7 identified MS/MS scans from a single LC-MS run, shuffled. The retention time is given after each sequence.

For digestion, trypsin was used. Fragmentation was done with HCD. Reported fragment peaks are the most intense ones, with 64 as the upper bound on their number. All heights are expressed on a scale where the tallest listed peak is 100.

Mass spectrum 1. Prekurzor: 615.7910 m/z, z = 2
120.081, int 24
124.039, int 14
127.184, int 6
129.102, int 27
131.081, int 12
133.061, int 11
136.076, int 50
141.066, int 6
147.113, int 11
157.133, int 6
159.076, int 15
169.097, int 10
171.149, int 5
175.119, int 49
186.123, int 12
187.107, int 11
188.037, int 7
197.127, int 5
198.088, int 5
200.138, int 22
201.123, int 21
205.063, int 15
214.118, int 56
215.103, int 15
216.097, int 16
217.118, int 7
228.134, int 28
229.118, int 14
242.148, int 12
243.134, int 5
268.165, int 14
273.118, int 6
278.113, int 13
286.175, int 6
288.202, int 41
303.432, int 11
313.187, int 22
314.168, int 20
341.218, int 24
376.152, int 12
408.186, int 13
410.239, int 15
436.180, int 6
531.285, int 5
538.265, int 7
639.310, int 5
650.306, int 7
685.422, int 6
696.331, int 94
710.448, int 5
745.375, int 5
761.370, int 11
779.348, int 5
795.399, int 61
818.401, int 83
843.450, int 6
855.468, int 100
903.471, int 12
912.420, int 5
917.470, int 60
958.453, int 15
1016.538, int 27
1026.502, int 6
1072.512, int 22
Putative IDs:
1. ASGGYVGTTFDR, probability 99%
Ions assigned:
120.081, int 24 F immonium
124.039, int 14 ?
127.184, int 6 ?
129.102, int 27 ?
131.081, int 12 a2
133.061, int 11 ?
136.076, int 50 Y immonium
141.066, int 6 b2-H2O
147.113, int 11 ?
157.133, int 6 ?
159.076, int 15 b2
169.097, int 10 ?
171.149, int 5 ?
175.119, int 49 y1
186.123, int 12 ?
187.107, int 11 ?
188.037, int 7 ?
197.127, int 5 ?
198.088, int 5 b3-H2O
200.138, int 22 ?
201.123, int 21 ?
205.063, int 15 ?
214.118, int 56 ?
215.103, int 15 ?
216.097, int 16 b3
217.118, int 7 ?
228.134, int 28 ?
229.118, int 14 ?
242.148, int 12 ?
243.134, int 5 ?
268.165, int 14 ?
273.118, int 6 b4
278.113, int 13 internal GGY
286.175, int 6 ?
288.202, int 41 ?
303.432, int 11 ?
313.187, int 22 ?
314.168, int 20 ?
341.218, int 24 ?
376.152, int 12 ?
408.186, int 13 a5
410.239, int 15 ?
436.180, int 6 b5
531.285, int 5 ?
538.265, int 7 y4
639.310, int 5 y5
650.306, int 7 ?
685.422, int 6 ?
696.331, int 94 y6
710.448, int 5 ?
745.375, int 5 ?
761.370, int 11 ?
779.348, int 5 ?
795.399, int 61 y7
818.401, int 83 ?
843.450, int 6 ?
855.468, int 100 ?
903.471, int 12 ?
912.420, int 5 ?
917.470, int 60 ?
958.453, int 15 y8
1016.538, int 27 ?
1026.502, int 6 ?
1072.512, int 22 y10
Retention time: 38.4 min

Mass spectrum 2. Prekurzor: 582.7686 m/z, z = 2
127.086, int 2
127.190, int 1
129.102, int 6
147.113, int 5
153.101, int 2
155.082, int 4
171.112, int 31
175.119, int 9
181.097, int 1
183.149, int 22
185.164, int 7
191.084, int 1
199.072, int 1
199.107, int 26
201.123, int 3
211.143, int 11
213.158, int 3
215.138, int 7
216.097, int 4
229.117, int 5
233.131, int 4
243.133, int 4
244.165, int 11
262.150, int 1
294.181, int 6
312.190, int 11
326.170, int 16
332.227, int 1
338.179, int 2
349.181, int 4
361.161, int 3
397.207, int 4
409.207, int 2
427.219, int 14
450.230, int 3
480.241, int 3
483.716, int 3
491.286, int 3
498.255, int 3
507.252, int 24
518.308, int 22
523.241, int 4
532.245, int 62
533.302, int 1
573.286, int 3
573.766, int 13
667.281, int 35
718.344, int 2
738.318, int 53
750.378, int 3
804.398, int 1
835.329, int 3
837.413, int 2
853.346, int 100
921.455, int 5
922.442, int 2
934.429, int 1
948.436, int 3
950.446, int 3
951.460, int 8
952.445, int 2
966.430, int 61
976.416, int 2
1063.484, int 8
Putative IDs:
1. TPLDAC[+57.0215]GTSSR, probability 99%
Ions assigned:
127.086, int 2 ?
127.190, int 1 ?
129.102, int 6 ?
147.113, int 5 ?
153.101, int 2 ?
155.082, int 4 ?
171.112, int 31 a2
175.119, int 9 y1
181.097, int 1 b2-H2O
183.149, int 22 internal PL-CO
185.164, int 7 ?
191.084, int 1 ?
199.072, int 1 ?
199.107, int 26 b2
201.123, int 3 internal LD-CO
211.143, int 11 internal PL
213.158, int 3 ?
215.138, int 7 ?
216.097, int 4 ?
229.117, int 5 internal LD
233.131, int 4 ?
243.133, int 4 ?
244.165, int 11 ?
262.150, int 1 y2
294.181, int 6 b3-H2O
312.190, int 11 b3
326.170, int 16 internal PLD
332.227, int 1 ?
338.179, int 2 ?
349.181, int 4 y3
361.161, int 3 ?
397.207, int 4 internal PLDA
409.207, int 2 b4-H2O
427.219, int 14 b4
450.230, int 3 y4
480.241, int 3 b5-H2O
483.716, int 3 y9++
491.286, int 3 ?
498.255, int 3 b5
507.252, int 24 y5
518.308, int 22 ?
523.241, int 4 y10-H2O++
532.245, int 62 y10++
533.302, int 1 ?
573.286, int 3 ?
573.766, int 13 precursor-H2O++
667.281, int 35 y6
718.344, int 2 ?
738.318, int 53 y7
750.378, int 3 ?
804.398, int 1 ?
835.329, int 3 y8-H2O
837.413, int 2 ?
853.346, int 100 y8
921.455, int 5 ?
922.442, int 2 ?
934.429, int 1 ?
948.436, int 3 ?
950.446, int 3 ?
951.460, int 8 ?
952.445, int 2 ?
966.430, int 61 y9
976.416, int 2 ?
1063.484, int 8 y10
Retention time: 10.2 min

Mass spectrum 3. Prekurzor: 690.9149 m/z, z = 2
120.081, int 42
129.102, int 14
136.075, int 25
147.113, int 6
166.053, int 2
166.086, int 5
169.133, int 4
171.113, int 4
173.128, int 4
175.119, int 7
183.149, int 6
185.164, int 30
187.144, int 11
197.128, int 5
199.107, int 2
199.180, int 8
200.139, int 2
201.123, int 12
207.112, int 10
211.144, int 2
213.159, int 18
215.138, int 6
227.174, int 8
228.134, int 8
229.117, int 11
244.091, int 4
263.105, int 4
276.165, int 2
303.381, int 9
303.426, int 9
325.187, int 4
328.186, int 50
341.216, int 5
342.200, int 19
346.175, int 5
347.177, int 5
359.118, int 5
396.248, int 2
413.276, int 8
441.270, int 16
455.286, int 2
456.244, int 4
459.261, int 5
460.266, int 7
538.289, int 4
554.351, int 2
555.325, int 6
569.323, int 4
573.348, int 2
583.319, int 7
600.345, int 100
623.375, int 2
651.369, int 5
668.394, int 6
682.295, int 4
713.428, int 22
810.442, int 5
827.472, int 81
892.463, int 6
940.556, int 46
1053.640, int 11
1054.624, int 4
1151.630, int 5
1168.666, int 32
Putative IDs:
1. VLDLLNIPLNTR, probability 99%
Ions assigned:
120.081, int 42 ?
129.102, int 14 ?
136.075, int 25 ?
147.113, int 6 ?
166.053, int 2 ?
166.086, int 5 ?
169.133, int 4 ?
171.113, int 4 ?
173.128, int 4 ?
175.119, int 7 y1
183.149, int 6 internal IP-CO
185.164, int 30 a2
187.144, int 11 ?
197.128, int 5 ?
199.107, int 2 ?
199.180, int 8 internal LL-CO
200.139, int 2 internal LN-CO
201.123, int 12 internal LD-CO
207.112, int 10 ?
211.144, int 2 internal IP
213.159, int 18 b2
215.138, int 6 ?
227.174, int 8 internal LL
228.134, int 8 internal LN
229.117, int 11 internal LD
244.091, int 4 ?
263.105, int 4 ?
276.165, int 2 y2
303.381, int 9 ?
303.426, int 9 ?
325.187, int 4 internal NIP
328.186, int 50 b3
341.216, int 5 internal LLN
342.200, int 19 internal LDL
346.175, int 5 ?
347.177, int 5 ?
359.118, int 5 ?
396.248, int 2 ?
413.276, int 8 a4
441.270, int 16 b4
455.286, int 2 internal LDLL
456.244, int 4 internal DLLN
459.261, int 5 ?
460.266, int 7 ?
538.289, int 4 ?
554.351, int 2 b5
555.325, int 6 ?
569.323, int 4 ?
573.348, int 2 ?
583.319, int 7 y5-NH3
600.345, int 100 y5
623.375, int 2 ?
651.369, int 5 b6-NH3
668.394, int 6 b6
682.295, int 4 ?
713.428, int 22 y6
810.442, int 5 y7-NH3
827.472, int 81 y7
892.463, int 6 ?
940.556, int 46 y8
1053.640, int 11 y9
1054.624, int 4 ?
1151.630, int 5 y10-NH3
1168.666, int 32 y10
Retention time: 72.6 min

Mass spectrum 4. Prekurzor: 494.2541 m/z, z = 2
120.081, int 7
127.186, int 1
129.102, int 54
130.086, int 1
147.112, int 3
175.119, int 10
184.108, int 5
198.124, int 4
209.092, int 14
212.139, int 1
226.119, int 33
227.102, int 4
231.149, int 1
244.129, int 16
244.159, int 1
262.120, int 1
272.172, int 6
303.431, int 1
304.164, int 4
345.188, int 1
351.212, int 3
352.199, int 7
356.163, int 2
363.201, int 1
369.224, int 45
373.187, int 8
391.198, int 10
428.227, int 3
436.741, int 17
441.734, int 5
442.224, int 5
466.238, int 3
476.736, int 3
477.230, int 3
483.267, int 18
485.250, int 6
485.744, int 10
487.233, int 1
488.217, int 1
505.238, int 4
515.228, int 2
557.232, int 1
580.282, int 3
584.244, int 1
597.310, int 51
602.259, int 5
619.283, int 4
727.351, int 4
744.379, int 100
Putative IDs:
1. DKFNNPPR, probability 99%
Ions assigned:
120.081, int 7 F immonium
127.186, int 1 ?
129.102, int 54 ?
130.086, int 1 ?
147.112, int 3 ?
175.119, int 10 y1
184.108, int 5 ?
198.124, int 4 ?
209.092, int 14 ?
212.139, int 1 ?
226.119, int 33 b2-H2O
227.102, int 4 b2-NH3
231.149, int 1 ?
244.129, int 16 b2
244.159, int 1 ?
262.120, int 1 internal FN
272.172, int 6 y2
303.431, int 1 ?
304.164, int 4 ?
345.188, int 1 ?
351.212, int 3 y3-H2O
352.199, int 7 y3-NH3
356.163, int 2 ?
363.201, int 1 a3
369.224, int 45 y3
373.187, int 8 b3-H2O
391.198, int 10 b3
428.227, int 3 y7-NH3++
436.741, int 17 y7++
441.734, int 5 ?
442.224, int 5 ?
466.238, int 3 y4-NH3
476.736, int 3 ?
477.230, int 3 ?
483.267, int 18 y4
485.250, int 6 precursor-H2O++
485.744, int 10 precursor-NH3++
487.233, int 1 b4-H2O
488.217, int 1 b4-NH3
505.238, int 4 b4
515.228, int 2 ?
557.232, int 1 ?
580.282, int 3 y5-NH3
584.244, int 1 ?
597.310, int 51 y5
602.259, int 5 b5-NH3
619.283, int 4 b5
727.351, int 4 y6-NH3
744.379, int 100 y6
Retention time: 3.7 min

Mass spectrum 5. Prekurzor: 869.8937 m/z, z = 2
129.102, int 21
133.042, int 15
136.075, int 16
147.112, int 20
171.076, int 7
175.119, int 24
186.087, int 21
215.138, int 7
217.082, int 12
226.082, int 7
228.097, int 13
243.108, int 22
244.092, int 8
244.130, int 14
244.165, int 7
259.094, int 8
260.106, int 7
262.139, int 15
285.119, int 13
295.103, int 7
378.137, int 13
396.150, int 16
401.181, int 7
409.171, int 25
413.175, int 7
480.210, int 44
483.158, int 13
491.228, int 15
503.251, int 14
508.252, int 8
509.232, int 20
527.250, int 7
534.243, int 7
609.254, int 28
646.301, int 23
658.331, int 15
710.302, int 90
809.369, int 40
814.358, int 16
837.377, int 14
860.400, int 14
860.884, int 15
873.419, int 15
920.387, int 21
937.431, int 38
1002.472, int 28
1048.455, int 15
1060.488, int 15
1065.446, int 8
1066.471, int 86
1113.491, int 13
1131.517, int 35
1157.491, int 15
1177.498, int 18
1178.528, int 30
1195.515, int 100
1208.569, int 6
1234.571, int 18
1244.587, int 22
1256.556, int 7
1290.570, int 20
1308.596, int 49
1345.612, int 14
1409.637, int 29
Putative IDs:
1. ANGSTLEEQVTEAM[+15.9949]DK, probability 99%
Ions assigned:
129.102, int 21 y1-H2O
133.042, int 15 ?
136.075, int 16 ?
147.112, int 20 y1
171.076, int 7 ?
175.119, int 24 ?
186.087, int 21 b2
215.138, int 7 internal TL
217.082, int 12 ?
226.082, int 7 b3-NH3
228.097, int 13 ?
243.108, int 22 b3
244.092, int 8 ?
244.130, int 14 y2-H2O
244.165, int 7 ?
259.094, int 8 internal EE
260.106, int 7 ?
262.139, int 15 y2
285.119, int 13 ?
295.103, int 7 ?
378.137, int 13 ?
396.150, int 16 ?
401.181, int 7 ?
409.171, int 25 y3
413.175, int 7 b5-H2O
480.210, int 44 y4
483.158, int 13 ?
491.228, int 15 ?
503.251, int 14 ?
508.252, int 8 ?
509.232, int 20 ?
527.250, int 7 b6-NH3
534.243, int 7 ?
609.254, int 28 y5
646.301, int 23 y6-CH4SO
658.331, int 15 ?
710.302, int 90 y6
809.369, int 40 y7
814.358, int 16 ?
837.377, int 14 ?
860.400, int 14 ?
860.884, int 15 precursor-H2O++
873.419, int 15 ?
920.387, int 21 ?
937.431, int 38 y8
1002.472, int 28 y9-CH4SO
1048.455, int 15 y9-H2O
1060.488, int 15 ?
1065.446, int 8 ?
1066.471, int 86 y9
1113.491, int 13 ?
1131.517, int 35 y10-CH4SO
1157.491, int 15 ?
1177.498, int 18 y10-H2O
1178.528, int 30 ?
1195.515, int 100 y10
1208.569, int 6 ?
1234.571, int 18 ?
1244.587, int 22 ?
1256.556, int 7 ?
1290.570, int 20 ?
1308.596, int 49 y11
1345.612, int 14 ?
1409.637, int 29 y12
Retention time: 37.8 min

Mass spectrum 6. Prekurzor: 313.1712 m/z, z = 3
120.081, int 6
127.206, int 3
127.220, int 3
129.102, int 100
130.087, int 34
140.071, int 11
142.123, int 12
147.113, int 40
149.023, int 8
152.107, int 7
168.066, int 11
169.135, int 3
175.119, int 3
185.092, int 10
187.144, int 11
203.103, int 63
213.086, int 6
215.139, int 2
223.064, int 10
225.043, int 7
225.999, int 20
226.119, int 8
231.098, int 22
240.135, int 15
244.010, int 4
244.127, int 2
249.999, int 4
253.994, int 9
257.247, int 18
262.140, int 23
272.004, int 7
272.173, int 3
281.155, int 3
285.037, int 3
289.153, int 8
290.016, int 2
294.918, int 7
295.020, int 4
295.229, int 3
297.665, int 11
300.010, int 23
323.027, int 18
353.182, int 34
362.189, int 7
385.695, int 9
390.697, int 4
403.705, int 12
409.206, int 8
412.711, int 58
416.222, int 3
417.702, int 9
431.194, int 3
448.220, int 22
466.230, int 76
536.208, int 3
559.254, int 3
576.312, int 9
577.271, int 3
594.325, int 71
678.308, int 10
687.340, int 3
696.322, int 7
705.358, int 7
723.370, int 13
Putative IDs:
1. LTEKGFDK, probability 99%
Ions assigned:
120.081, int 6 F immonium
127.206, int 3 ?
127.220, int 3 ?
129.102, int 100 y1-H2O
130.087, int 34 y1-NH3
140.071, int 11 ?
142.123, int 12 ?
147.113, int 40 y1
149.023, int 8 ?
152.107, int 7 ?
168.066, int 11 ?
169.135, int 3 ?
175.119, int 3 ?
185.092, int 10 ?
187.144, int 11 a2
203.103, int 63 internal TE-CO
213.086, int 6 internal TE-H2O
215.139, int 2 b2
223.064, int 10 ?
225.043, int 7 ?
225.999, int 20 ?
226.119, int 8 ?
231.098, int 22 internal TE
240.135, int 15 ?
244.010, int 4 ?
244.127, int 2 y2-H2O
249.999, int 4 ?
253.994, int 9 ?
257.247, int 18 ?
262.140, int 23 y2
272.004, int 7 ?
272.173, int 3 ?
281.155, int 3 ?
285.037, int 3 ?
289.153, int 8 y5-NH3++
290.016, int 2 ?
294.918, int 7 ?
295.020, int 4 ?
295.229, int 3 ?
297.665, int 11 y5++
300.010, int 23 ?
323.027, int 18 ?
353.182, int 34 y6-H2O++
362.189, int 7 y6++
385.695, int 9 ?
390.697, int 4 ?
403.705, int 12 y7-H2O++
409.206, int 8 y3
412.711, int 58 y7++
416.222, int 3 ?
417.702, int 9 ?
431.194, int 3 ?
448.220, int 22 y4-H2O
466.230, int 76 y4
536.208, int 3 ?
559.254, int 3 ?
576.312, int 9 y5-H2O
577.271, int 3 ?
594.325, int 71 y5
678.308, int 10 ?
687.340, int 3 ?
696.322, int 7 ?
705.358, int 7 y6-H2O
723.370, int 13 y6
Retention time: 4.9 min

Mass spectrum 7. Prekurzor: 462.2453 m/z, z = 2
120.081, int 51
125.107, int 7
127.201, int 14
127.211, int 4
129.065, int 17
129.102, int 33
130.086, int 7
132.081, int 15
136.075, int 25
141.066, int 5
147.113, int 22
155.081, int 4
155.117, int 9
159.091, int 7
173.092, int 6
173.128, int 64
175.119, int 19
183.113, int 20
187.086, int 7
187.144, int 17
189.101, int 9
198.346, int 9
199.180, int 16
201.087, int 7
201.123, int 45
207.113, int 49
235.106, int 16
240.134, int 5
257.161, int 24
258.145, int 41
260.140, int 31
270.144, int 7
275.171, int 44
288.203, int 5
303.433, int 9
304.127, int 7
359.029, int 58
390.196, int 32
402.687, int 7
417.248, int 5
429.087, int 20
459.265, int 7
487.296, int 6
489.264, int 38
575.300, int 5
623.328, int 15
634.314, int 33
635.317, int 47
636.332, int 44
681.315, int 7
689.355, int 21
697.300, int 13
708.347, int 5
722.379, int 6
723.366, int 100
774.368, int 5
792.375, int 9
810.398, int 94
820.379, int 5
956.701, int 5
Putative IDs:
1. LSSFVDQK, probability 99%
Ions assigned:
120.081, int 51 F immonium
125.107, int 7 ?
127.201, int 14 ?
127.211, int 4 ?
129.065, int 17 ?
129.102, int 33 y1-H2O
130.086, int 7 y1-NH3
132.081, int 15 ?
136.075, int 25 ?
141.066, int 5 ?
147.113, int 22 y1
155.081, int 4 ?
155.117, int 9 ?
159.091, int 7 ?
173.092, int 6 ?
173.128, int 64 a2
175.119, int 19 ?
183.113, int 20 b2-H2O
187.086, int 7 ?
187.144, int 17 ?
189.101, int 9 ?
198.346, int 9 ?
199.180, int 16 ?
201.087, int 7 ?
201.123, int 45 b2
207.113, int 49 internal SF-CO
235.106, int 16 internal SF
240.134, int 5 ?
257.161, int 24 y2-H2O
258.145, int 41 y2-NH3
260.140, int 31 ?
270.144, int 7 b3-H2O
275.171, int 44 y2
288.203, int 5 ?
303.433, int 9 ?
304.127, int 7 ?
359.029, int 58 ?
390.196, int 32 y3
402.687, int 7 ?
417.248, int 5 ?
429.087, int 20 ?
459.265, int 7 ?
487.296, int 6 ?
489.264, int 38 y4
575.300, int 5 ?
623.328, int 15 ?
634.314, int 33 ?
635.317, int 47 ?
636.332, int 44 y5
681.315, int 7 ?
689.355, int 21 ?
697.300, int 13 ?
708.347, int 5 ?
722.379, int 6 ?
723.366, int 100 y6
774.368, int 5 ?
792.375, int 9 ?
810.398, int 94 y7
820.379, int 5 ?
956.701, int 5 ?
Retention time: 15.6 min